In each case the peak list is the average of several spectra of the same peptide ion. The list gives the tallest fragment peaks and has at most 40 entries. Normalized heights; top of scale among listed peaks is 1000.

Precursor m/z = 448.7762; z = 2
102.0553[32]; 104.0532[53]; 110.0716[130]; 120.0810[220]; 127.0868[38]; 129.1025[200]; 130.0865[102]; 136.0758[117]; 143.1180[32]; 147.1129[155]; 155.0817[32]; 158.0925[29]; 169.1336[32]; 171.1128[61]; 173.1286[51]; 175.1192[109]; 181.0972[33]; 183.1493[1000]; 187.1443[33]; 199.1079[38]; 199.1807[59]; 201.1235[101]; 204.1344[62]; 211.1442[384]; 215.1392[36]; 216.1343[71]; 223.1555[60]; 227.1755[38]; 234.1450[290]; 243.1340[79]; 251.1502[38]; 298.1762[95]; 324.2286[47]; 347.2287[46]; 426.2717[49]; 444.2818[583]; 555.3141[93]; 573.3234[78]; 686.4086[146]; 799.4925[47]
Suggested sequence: PIIEPLSK
Confidence: firm, 99%
Other contenders: none found
PTMs: none; Elemental formula: C42H73N9O12; Backbone bonds with an ion: 7 of 7; Protein: Ubiquinone/menaquinone biosynthesis C-methyltransferase UbiE (ubiE, P0A887); Protein's organism: Escherichia coli
Fragment ions: [(183.1493, "a2"), (444.2818, "y4"), (211.1442, "b2"), (234.1450, "y2"), (129.1025, "y1-H2O"), (147.1129, "y1"), (686.4086, "y6"), (130.0865, "y1-NH3"), (201.1235, "int(LS)"), (298.1762, "int(PLS)"), (555.3141, "y5-H2O"), (243.1340, "int(IE)"), (573.3234, "y5"), (216.1343, "y2-H2O"), (199.1807, "int(II-CO)"), (173.1286, "int(LS-CO)"), (426.2717, "y4-H2O"), (324.2286, "b3"), (799.4925, "y7"), (347.2287, "y3"), (227.1755, "int(II)"), (215.1392, "int(IE-CO)"), (102.0553, "immonium E")]

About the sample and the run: Organism of origin: Escherichia coli. Dissociation method: HCD.